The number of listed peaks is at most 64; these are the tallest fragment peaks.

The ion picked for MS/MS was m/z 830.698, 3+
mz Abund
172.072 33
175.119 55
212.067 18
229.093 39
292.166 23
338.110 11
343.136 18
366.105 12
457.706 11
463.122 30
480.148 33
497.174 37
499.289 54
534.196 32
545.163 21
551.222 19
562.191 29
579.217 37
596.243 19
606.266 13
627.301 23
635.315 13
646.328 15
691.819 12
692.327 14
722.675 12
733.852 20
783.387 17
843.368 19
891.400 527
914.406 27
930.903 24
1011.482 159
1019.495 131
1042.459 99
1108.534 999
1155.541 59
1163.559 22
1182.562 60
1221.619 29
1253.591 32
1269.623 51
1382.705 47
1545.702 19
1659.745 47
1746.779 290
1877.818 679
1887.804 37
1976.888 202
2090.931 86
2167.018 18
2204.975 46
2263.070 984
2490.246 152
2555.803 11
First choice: GNNNNVMSNYEAYKPSTGAMGDR (prob. 99%)
PTMs: none
Calculated monoisotopic mass: 2489.0700 Da
Bonds covered: 15 of 22
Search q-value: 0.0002
Residues whose order the peaks leave open: G1-N2, P15-T17, G18-D22
Identified fragments: y1+ = 175.119 | y6+ = 606.266 | y9+ = 891.400 | y10+ = 1019.495 | y11+ = 1182.562 | y12+ = 1253.591 | y12++ = 627.301 | y13++ = 691.819 | y14+ = 1545.702 | y15+ = 1659.745 | y16+ = 1746.779 | y17+ = 1877.818 | y18+ = 1976.888 | y19+ = 2090.931 | y20+ = 2204.975 | b2+ = 172.072 | y17-NH3++ = 930.903 | b5-NH3+ = 497.174 | b6-NH3+ = 596.243 | int NN = 229.093 | int YK = 292.166 | int NNN = 343.136 | y13++ iso1 = 692.327

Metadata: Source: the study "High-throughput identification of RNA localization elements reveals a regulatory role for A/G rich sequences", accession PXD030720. Material from Mus musculus was analysed. Recorded for this sample: material: RNA pull-down eluate from differentiated neuronal cell lysate; extract: desthiobiotinylated RNA affinity purification. The protease here was trypsin. Spectra from Q Exactive HF. Fragment peaks have been charge-reduced to 1+ wherever their charge could be determined.